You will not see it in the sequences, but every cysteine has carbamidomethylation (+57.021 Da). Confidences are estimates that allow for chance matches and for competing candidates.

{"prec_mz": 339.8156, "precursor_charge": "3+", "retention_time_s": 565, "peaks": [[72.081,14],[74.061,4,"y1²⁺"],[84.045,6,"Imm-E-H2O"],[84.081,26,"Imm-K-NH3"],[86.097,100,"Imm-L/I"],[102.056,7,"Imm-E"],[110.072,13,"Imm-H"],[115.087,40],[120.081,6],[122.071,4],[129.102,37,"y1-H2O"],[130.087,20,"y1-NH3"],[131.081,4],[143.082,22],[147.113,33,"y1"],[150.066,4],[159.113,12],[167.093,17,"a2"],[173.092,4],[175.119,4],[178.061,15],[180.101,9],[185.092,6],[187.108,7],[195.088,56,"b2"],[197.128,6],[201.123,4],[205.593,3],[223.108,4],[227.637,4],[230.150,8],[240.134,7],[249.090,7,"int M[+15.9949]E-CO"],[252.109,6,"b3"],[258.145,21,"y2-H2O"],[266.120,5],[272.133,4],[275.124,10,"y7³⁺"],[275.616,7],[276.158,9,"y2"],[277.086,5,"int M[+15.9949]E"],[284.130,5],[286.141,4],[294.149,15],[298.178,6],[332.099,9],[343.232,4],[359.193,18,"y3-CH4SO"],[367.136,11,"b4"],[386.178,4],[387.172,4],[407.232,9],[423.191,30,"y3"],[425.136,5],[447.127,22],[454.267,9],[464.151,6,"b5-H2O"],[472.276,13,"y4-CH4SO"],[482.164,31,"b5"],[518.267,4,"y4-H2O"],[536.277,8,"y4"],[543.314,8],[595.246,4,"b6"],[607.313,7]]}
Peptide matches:
* GHGDDIM[+15.9949]EK - confident, 99%
Formula: C40H64N12O17S
Error: +1.6 ppm
Intensity explained: 61%
Cleavages seen: 7 of 8
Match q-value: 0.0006
Source protein: Cytochrome c oxidase subunit 5A, mitochondrial (cox-5A, P55954)
Residues: 30-38
Taxon: Caenorhabditis elegans
Neutral mass: 1016.425 Da
Termini: one end was not made by the enzyme
Residues whose order the peaks leave open: G1-H2

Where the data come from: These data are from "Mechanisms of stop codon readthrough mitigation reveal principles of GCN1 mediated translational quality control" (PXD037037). The study covers Caenorhabditis elegans and Homo sapiens. The proteins underwent trypsin digestion. Fragmentation by HCD; spectra measured on Q Exactive HF.